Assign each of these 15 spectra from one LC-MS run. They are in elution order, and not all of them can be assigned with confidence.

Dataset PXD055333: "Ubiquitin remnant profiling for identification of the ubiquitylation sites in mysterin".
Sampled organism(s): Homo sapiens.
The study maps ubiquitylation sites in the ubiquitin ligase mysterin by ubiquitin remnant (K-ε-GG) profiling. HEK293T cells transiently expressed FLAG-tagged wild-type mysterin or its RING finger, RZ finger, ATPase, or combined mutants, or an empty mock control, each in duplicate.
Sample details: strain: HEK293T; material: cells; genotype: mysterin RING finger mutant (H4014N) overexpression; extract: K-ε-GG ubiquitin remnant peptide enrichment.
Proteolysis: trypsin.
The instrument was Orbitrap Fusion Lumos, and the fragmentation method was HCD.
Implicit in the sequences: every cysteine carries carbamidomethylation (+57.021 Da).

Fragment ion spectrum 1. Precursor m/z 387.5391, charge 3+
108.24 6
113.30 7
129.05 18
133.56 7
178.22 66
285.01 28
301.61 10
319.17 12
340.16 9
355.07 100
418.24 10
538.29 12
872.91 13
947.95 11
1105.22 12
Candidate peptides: {"EK(gg)VSGQVGSR": "60%"}
Neutral mass: 1159.595 Da
Marked peaks: 319.17 = y3; 418.24 = y4

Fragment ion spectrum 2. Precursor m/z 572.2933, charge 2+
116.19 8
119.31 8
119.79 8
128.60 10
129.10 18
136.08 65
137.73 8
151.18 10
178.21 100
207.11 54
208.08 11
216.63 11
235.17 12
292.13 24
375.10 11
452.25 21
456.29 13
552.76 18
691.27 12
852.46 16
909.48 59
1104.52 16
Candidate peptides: {"AYGASK(gg)TFGK": "90%"}
Calculated monoisotopic mass: 1142.5720 Da; Matched intensity: 50%; Neutral mass: 1142.572 Da; Residues the ladder does not order: A1-Y2, A4-K6, T7-K10
Marked peaks: 129.10 = y1-H2O; 136.08 = imm Y; 207.11 = a2; 292.13 = b3; 452.25 = y4; 852.46 = y7; 909.48 = y8

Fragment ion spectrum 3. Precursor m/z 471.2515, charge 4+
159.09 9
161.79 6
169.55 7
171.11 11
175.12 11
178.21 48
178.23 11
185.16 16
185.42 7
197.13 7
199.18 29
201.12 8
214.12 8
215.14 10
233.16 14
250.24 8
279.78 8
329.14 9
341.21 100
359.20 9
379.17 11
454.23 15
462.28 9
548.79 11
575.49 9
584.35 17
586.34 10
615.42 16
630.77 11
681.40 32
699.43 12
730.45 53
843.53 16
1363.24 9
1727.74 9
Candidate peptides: {"LGETQK(gg)AMLDPPKPSR": "90%"}
Calculated monoisotopic mass: 1880.9778 Da; Matched intensity: 31%; Neutral mass: 1880.977 Da; Residues the ladder does not order: L1-G2, E3-D10, P12-K13, P14-S15
Marked peaks: 171.11 = b2; 175.12 = y1; 341.21 = y6++; 359.20 = y3; 584.35 = y5; 681.40 = y6

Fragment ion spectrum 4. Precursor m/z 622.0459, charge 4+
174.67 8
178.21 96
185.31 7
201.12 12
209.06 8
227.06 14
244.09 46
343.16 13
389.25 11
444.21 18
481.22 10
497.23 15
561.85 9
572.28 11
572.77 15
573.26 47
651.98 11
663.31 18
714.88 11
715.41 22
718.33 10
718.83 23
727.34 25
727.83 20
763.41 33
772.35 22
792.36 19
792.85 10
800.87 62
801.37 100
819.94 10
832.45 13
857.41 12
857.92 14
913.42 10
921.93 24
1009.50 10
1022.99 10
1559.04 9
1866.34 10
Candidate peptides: {"DQVTAQEIFQDNHEDGPTAK(gg)K": "95%", "DQVTAQEIFQDNHEDGPTAKK(gg)": "5%"}
The peaks do not settle the modification site.
Calculated monoisotopic mass: 2484.1517 Da; Matched intensity: 56%; Neutral mass: 2484.154 Da; Residues the ladder does not order: D1-Q2, A5-Q6, D11-D15, G16-A19, K20-K21
Marked peaks (top candidate): 201.12 = internal-VT; 227.06 = b2-NH3; 244.09 = b2; 343.16 = b3; 389.25 = y2; 444.21 = b4; 497.23 = b5-H2O; 663.31 = y11++; 715.41 = y6; 718.33 = y12-H2O++; 718.83 = y12-NH3++; 727.34 = y12++; 772.35 = b7; 792.36 = y13-NH3++; 800.87 = y13++; 801.37 = y13++ isotope; 857.41 = y14++; 913.42 = y15-NH3++; 921.93 = y15++

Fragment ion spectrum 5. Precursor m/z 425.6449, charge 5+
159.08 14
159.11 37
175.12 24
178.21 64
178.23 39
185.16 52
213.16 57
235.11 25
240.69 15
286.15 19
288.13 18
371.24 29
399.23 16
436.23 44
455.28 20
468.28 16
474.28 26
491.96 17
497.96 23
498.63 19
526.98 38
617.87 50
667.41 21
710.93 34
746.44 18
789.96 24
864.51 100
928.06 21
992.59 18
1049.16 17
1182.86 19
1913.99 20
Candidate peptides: {"IVADFSASVK(gg)KPHTLLQR": "90%", "IVADFSASVKK(gg)PHTLLQR": "10%"}
The peaks do not settle the modification site.
Calculated monoisotopic mass: 2123.1851 Da; Matched intensity: 62%; Neutral mass: 2123.188 Da; Residues the ladder does not order: I1-V2, A3-D4, P12-Q17
Marked peaks (top candidate): 159.08 = internal-SA; 175.12 = y1; 185.16 = a2; 213.16 = b2; 235.11 = internal-FS; 286.15 = y2-NH3; 371.24 = internal-K(gg)K; 399.23 = b4; 474.28 = y11+++; 497.96 = y12+++; 526.98 = y13+++; 617.87 = y9++; 667.41 = y10++; 710.93 = y11++; 746.44 = y12++; 789.96 = y13++; 864.51 = y7; 992.59 = y8

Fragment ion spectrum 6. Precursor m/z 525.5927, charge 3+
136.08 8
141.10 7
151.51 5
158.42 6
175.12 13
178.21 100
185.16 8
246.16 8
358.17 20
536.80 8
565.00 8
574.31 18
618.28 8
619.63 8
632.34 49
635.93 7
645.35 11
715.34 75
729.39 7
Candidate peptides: {"K(gg)IEFPMPNEEAR": "99%"}
Calculated monoisotopic mass: 1573.7559 Da; Matched intensity: 49%; Neutral mass: 1573.756 Da; Residues the ladder does not order: K1-F4, N8-E10
Marked peaks: 175.12 = y1; 246.16 = y2; 358.17 = y6++; 618.28 = y5; 632.34 = b4; 715.34 = y6; 729.39 = b5

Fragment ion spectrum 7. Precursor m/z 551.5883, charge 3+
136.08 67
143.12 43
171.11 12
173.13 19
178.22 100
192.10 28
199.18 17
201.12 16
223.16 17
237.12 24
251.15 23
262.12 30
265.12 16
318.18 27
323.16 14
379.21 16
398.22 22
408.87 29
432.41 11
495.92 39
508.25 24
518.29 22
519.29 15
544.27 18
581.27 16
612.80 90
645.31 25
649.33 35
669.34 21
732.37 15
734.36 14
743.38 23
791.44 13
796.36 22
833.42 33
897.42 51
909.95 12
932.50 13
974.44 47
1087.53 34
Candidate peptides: {"YTFNMVTM(ox)MKEK(gg)": "50%", "YTFNMVTM(ox)MK(gg)EK": "40%"}
The peaks do not settle the modification site.
Neutral mass: 1651.743 Da
Marked peaks (top candidate): 136.08 = imm Y; 237.12 = a2; 265.12 = b2; 518.29 = y3; 649.33 = y4; 732.37 = y5-CH4SO; 796.36 = y5; 833.42 = y6-CH4SO; 897.42 = y6
Another precursor seems to contribute: GIFLHLSNQHEFGR/3 at m/z 552.29, with 171.11 = b2; 318.18 = b3; 379.21 = y3; 508.25 = y4; 974.44 = y8; 1087.53 = y9

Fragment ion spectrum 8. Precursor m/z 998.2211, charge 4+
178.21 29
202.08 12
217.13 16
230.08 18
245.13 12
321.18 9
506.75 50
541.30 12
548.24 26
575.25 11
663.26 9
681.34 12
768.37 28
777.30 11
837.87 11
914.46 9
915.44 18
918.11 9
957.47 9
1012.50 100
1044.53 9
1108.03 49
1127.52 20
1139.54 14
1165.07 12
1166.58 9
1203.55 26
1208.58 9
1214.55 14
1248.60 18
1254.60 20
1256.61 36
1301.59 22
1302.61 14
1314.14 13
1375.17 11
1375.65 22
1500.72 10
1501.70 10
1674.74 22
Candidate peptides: {"NDPFTSDPFTK(gg)NPSLPSKLDPFESSDPFSSSSVSSK": "90%"}
Calculated monoisotopic mass: 3988.8491 Da; Matched intensity: 67%; Neutral mass: 3988.855 Da; Residues the ladder does not order: N1-D2, P3-T5, S6-D7, P8-N12, P13-L15, P16-D20, P21-E23, S30-V33, S34-K36
Marked peaks: 202.08 = a2; 217.13 = internal-PF-CO; 230.08 = b2; 245.13 = internal-PF; 321.18 = y3; 506.75 = y10++; 541.30 = internal-PSKLD; 548.24 = internal-PFTSD; 575.25 = b5; 663.26 = internal-PFESSD; 681.34 = y7; 768.37 = y8; 777.30 = b7; 837.87 = y16++; 915.44 = y9; 1012.50 = y10; 1108.03 = y21++; 1127.52 = y11; 1214.55 = y12; 1256.61 = y24++; 1301.59 = y13; 1674.74 = y16

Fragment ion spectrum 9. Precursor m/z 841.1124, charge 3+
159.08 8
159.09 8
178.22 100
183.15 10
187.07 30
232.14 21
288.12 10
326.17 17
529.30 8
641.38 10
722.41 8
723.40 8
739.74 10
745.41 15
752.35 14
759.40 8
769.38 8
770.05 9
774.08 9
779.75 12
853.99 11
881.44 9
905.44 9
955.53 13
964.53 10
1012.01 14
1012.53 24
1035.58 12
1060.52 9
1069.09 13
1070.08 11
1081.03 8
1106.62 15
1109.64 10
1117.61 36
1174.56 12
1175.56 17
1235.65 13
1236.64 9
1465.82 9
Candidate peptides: {"GETPLDMALQNK(gg)NQLIIHMLK": "90%"}
Calculated monoisotopic mass: 2520.3192 Da; Matched intensity: 30%; Neutral mass: 2520.315 Da; Residues the ladder does not order: G1-E2, D6-A8, L9-Q10, N11-K12, N13-I16, I17-K21
Marked peaks: 159.08 = a2; 187.07 = b2; 288.12 = b3; 326.17 = internal-PLD; 641.38 = y5; 853.99 = y13++; 1012.53 = y16++; 1069.09 = y17++; 1109.64 = y9; 1117.61 = y18++; 1465.82 = y11

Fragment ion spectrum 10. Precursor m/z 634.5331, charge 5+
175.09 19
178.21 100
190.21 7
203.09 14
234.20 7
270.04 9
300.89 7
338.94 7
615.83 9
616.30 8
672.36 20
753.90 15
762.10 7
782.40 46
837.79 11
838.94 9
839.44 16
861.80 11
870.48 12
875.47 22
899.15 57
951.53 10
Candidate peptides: {"MADGVANVEHILK(gg)IGYLNDRVDELLEK": "90%"}
Calculated monoisotopic mass: 3167.6285 Da; Matched intensity: 54%; Neutral mass: 3167.629 Da; Residues the ladder does not order: M1-A2, D3-V5, N7-K13, N18-K27
Marked peaks: 175.09 = a2; 203.09 = b2; 615.83 = y10++; 672.36 = y11++; 753.90 = y12++; 782.40 = y13++; 838.94 = y14++; 839.44 = y14++ isotope; 875.47 = y21+++; 899.15 = y22+++

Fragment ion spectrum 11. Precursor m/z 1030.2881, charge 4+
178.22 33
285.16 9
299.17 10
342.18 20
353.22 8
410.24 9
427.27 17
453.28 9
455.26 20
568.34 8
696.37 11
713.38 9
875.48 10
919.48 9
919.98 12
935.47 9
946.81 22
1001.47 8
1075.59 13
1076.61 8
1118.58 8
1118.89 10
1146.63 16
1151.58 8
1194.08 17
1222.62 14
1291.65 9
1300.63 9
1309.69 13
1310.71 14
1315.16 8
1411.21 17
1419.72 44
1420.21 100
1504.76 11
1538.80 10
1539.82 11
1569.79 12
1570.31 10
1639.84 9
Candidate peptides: {"GVQGIIVVNTEGIPIK(gg)STMDNPTTTQYASLMHSFILK": "90%"}
Calculated monoisotopic mass: 4117.1228 Da; Matched intensity: 65%; Neutral mass: 4117.123 Da; Residues the ladder does not order: G1-Q3, V7-E11, G12-I13, P14-N21, P22-T23, T25-Q26, S29-L30, M31-K37
Marked peaks: 285.16 = b3; 299.17 = internal-QGI; 342.18 = b4; 427.27 = a5; 453.28 = internal-PIK(gg); 455.26 = b5; 568.34 = b6; 875.48 = y7; 919.48 = y16++; 919.98 = y16++ isotope; 946.81 = y24+++; 1075.59 = y9; 1146.63 = y10; 1309.69 = y11; 1310.71 = y11 isotope; 1411.21 = y24-NH3++; 1419.72 = y24++; 1420.21 = y24++ isotope; 1504.76 = y26++; 1538.80 = y13; 1639.84 = y14

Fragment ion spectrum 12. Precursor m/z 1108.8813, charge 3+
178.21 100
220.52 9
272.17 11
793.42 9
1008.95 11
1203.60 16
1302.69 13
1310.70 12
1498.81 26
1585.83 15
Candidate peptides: {"SCFGFEGLLGAEDLSGVSPVVCSK(gg)LTEVPR": "60%"}
Neutral mass: 3323.622 Da
Marked peaks: 272.17 = y2; 793.42 = y13++; 1203.60 = y9; 1302.69 = y10; 1498.81 = y12; 1585.83 = y13

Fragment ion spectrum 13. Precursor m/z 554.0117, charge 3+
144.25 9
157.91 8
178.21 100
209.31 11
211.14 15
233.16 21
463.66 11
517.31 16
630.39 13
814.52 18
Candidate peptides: {"LFPLYVLALLK(gg)QK": "85%"}
Calculated monoisotopic mass: 1659.0123 Da; Matched intensity: 31%; Neutral mass: 1659.013 Da; Residues the ladder does not order: L1-L7, A8-L9, K11-K13
Marked peaks: 233.16 = a2; 517.31 = y3; 630.39 = y4; 814.52 = y6

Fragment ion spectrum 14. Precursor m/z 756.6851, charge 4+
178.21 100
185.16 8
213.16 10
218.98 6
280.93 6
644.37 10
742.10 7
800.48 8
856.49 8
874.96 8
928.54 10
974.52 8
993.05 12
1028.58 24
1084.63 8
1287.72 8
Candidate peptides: {"VLLSVACILAQEQLVVGVADKDLLK(gg)SK": "30%", "VLLSVACILAQEQLVVGVADK(gg)DLLKSK": "25%"}
The peaks do not settle the modification site.
Neutral mass: 3022.711 Da
Marked peaks (top candidate): 185.16 = a2; 213.16 = b2; 644.37 = y11++; 856.49 = b8; 928.54 = y16++; 1084.63 = y19++; 1287.72 = y11

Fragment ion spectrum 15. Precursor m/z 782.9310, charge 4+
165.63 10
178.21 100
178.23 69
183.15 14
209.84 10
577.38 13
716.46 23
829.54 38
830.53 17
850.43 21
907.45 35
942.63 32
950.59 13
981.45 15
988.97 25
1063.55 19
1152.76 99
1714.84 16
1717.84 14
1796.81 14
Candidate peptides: {"RPAEK(gg)FLESVEGNQNYPLLLLTLLEK": "60%"}
Neutral mass: 3127.695 Da
Marked peaks: 716.46 = y6; 829.54 = y7; 850.43 = b14++; 907.45 = b15++; 942.63 = y8; 1152.76 = y10